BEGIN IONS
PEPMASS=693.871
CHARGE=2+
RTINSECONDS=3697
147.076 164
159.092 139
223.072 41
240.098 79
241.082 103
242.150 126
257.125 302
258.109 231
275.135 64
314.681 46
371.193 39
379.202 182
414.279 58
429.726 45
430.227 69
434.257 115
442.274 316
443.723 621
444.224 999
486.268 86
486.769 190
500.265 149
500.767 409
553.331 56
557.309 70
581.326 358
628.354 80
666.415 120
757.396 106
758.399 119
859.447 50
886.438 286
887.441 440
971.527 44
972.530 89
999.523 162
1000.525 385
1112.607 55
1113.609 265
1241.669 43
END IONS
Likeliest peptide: (tmtpro)-HWEEILQQ
Confidence in the match: confident, 99%
Other possibilities: -
Calculated monoisotopic mass: 1385.7264 Da
Backbone bonds with an ion: 7 of 7
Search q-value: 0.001
Residues whose order the peaks leave open: none
Peak assignments: {"y1+": 147.076, "y2+": 275.135, "b1+": 442.274, "b2+": 628.354, "b3+": 757.396, "b4+": 886.438, "b4++": 443.723, "b5+": 999.523, "b5++": 500.265, "b6+": 1112.607, "y2-H2O+": 257.125, "y2-NH3+": 258.109, "y3-NH3+": 371.193, "a1+": 414.279, "a5+": 971.527, "immonium W": 159.092}

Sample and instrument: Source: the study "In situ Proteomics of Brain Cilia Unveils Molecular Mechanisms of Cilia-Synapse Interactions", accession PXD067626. Taxon: Mus musculus. Protease used: trypsin. The fragmentation method was HCD.